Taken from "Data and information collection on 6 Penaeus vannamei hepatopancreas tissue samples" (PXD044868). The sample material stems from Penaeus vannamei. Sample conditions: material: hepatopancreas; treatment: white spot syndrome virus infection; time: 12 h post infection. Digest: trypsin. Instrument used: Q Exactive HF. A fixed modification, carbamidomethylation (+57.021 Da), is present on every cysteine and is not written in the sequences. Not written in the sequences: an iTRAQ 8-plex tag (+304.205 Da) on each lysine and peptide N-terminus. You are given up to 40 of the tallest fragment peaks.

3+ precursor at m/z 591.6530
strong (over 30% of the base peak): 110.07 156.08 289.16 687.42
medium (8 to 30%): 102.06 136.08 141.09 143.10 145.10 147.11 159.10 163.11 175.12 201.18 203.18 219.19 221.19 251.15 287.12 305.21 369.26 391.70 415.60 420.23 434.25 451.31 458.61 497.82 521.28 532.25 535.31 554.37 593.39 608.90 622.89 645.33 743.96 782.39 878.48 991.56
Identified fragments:
102.06	imm(E)
110.07	imm(H)
175.12	y1+
289.16	y2+
391.70	y6++
434.25	b1+
532.25	y4+
535.31	b2+
645.33	y5+
782.39	y6+
991.56	b6+
Sequences that fit:
1. ETLTE[+14.0157]VHLQDNR [tentative]